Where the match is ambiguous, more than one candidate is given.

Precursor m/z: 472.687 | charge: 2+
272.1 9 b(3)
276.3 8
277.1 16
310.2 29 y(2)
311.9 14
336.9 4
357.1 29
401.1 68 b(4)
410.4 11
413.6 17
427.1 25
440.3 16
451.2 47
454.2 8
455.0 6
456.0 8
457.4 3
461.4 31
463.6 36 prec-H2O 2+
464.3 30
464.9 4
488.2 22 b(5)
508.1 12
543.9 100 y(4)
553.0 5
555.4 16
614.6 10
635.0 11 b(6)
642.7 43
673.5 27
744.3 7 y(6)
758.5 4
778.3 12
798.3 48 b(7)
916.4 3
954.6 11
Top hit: AEAESM(ox)YQ (confidence 99%)
Modified residues: oxidation on M6 | Calculated mass: 943.3593 Da | Intensity explained: 44% | Source protein: Keratin, type II cytoskeletal 8 (KRT8, P05787) | Organism: Homo sapiens | Termini: one end was not made by the enzyme | Order not fixed by the main ion series: A1-E2

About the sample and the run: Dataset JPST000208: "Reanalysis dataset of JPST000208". Organism of origin: Homo sapiens. Sample conditions: material: cultured cells; health: colorectal cancer; mixed cell lines: SW480 (non-metastatic) and SW620 (metastatic). Protease for the digest: trypsin. The measurements were made on LTQ Orbitrap Velos. The fragment scans are low resolution (about ±0.5 m/z).